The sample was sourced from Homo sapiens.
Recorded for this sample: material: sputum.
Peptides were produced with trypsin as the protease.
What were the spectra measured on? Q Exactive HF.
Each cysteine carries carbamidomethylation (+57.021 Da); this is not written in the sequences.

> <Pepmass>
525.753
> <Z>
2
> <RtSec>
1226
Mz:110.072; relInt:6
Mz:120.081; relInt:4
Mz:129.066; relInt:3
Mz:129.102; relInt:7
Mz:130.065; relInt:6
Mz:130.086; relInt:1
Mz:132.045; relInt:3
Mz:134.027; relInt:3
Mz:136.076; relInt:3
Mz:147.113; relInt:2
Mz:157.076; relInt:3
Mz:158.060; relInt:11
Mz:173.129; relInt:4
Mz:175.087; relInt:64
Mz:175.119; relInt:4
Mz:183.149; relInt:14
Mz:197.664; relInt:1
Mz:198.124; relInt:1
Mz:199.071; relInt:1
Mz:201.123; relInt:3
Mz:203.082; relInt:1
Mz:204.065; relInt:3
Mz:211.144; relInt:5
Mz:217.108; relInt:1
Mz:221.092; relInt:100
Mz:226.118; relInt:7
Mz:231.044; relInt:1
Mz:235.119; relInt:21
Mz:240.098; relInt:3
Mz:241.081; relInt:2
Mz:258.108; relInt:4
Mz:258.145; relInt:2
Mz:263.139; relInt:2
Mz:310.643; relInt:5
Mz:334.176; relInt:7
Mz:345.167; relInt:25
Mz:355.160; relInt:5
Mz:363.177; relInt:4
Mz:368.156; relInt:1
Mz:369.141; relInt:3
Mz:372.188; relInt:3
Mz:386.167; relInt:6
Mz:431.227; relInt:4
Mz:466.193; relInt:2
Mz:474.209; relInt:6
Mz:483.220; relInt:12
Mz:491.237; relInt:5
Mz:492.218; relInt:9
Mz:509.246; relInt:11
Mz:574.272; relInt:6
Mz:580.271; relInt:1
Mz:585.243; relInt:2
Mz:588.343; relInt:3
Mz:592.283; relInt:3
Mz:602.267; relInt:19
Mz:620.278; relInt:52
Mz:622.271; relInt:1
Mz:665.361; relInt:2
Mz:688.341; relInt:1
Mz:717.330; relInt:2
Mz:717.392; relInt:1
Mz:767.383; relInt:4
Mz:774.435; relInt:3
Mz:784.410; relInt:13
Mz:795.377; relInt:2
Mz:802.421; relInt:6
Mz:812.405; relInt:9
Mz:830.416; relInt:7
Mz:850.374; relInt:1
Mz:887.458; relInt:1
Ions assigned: 221.092 is y1+ +W(+15.99), 334.176 is y2+ +L, 431.227 is y3+ +P, 235.119 is b2+ +HP, 363.177 is b3+ +Q, 492.218 is b4+ +E, 620.278 is b5+ +Q, 310.643 is b5++, 717.330 is b6+ +P, 830.416 is b7+ +L, 203.082 is y1-H2O+, 217.108 is b2-H2O+, 345.167 is b3-H2O+, 474.209 is b4-H2O+, 602.267 is b5-H2O+, 812.405 is b7-H2O+, 592.283 is a5+, 802.421 is a7+, 183.149 is int. PL-CO, 198.124 is int. PQ-CO, 211.144 is int. PL, 226.118 is int. PQ, 240.098 is int. QE-H2O, 258.108 is int. QE, 355.160 is int. PQE, 368.156 is int. QEQ-H2O, 386.167 is int. QEQ, 483.220 is int. PQEQ, 580.271 is int. PQEQP, 110.072 is imm. H
Proposed peptide: HPQEQPLW(+15.99)
P(correct): 90%
Close rivals: none
Formula: C48H67N13O14 | Cleavages seen: 6 of 7 | Protein match: Proline-rich protein 4 (PRR4, Q16378) | Species: Homo sapiens | Observed mass: 1049.491 Da